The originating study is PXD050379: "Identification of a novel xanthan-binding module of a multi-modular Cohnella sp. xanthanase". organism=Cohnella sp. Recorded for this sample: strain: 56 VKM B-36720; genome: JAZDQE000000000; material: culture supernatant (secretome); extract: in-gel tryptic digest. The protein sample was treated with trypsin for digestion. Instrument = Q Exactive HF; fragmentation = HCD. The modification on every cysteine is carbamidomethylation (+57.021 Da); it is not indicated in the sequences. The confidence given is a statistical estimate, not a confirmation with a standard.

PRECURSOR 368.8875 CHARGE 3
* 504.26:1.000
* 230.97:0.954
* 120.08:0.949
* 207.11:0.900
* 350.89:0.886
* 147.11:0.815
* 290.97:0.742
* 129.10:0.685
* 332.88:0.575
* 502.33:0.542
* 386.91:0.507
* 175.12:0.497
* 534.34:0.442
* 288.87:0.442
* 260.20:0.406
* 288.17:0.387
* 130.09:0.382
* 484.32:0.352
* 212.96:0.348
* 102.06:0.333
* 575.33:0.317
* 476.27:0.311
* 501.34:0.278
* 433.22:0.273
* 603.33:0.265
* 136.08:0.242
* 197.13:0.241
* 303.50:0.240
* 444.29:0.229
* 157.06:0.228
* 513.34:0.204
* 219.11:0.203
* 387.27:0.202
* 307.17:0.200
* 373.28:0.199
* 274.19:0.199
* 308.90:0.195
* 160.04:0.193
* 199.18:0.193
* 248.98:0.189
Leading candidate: FREAVEIIK - 99%
Precursor error: +6.1 ppm | Share of listed intensity explained: 41% | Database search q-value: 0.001 | Observed mass: 1103.641 Da
Fragment annotation:
102.06 → imm(E)
120.08 → imm(F)
129.10 → y1-H2O
130.09 → y1-NH3
147.11 → y1
260.20 → y2
373.28 → y3
433.22 → b3
476.27 → a4
484.32 → y4-H2O
502.33 → y4
504.26 → b4
575.33 → a5
603.33 → b5